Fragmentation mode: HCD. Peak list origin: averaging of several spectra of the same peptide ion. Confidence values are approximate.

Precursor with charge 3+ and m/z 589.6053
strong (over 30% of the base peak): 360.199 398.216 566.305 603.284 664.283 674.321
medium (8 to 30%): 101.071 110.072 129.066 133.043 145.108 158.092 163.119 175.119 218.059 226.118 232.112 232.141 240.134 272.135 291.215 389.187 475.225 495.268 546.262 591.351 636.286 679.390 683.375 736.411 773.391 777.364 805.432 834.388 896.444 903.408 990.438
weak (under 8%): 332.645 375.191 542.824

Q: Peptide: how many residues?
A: Residue count: 16.

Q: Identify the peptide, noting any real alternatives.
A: [+144.1021]-SPS[+79.9663]PAIGC[+57.0215]VAGADANR
Reliability: 98%

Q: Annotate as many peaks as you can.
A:
ion	m/z
int AG-28	101.07
int AG	129.07
immonium C(cam)	133.04
tag ion	145.11
y1-17	158.09
y1	175.12
int GC[+57.0215]	218.06
b1	232.14
y2-17	272.14
y3	360.20
b3-98	398.22
y4	475.23
b4-98	495.27
y5	546.26
b5-98	566.31
y6	603.28
a5	636.29
b5	664.28
y7	674.32
b6-98	679.39
b7-98	736.41
y8	773.39
b6	777.36
b7	834.39
b8-98	896.44
y10	990.44

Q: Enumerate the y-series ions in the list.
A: y1, y3, y4, y5, y6, y7, y8 and y10.

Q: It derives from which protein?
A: Hyccin (Hycc1, Q6P9N1), residues 465 to 480.

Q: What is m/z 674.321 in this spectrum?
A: Ion: y7. m/z: 674.321. Corresponds to the last 7 residues (AGADANR), charge 1+.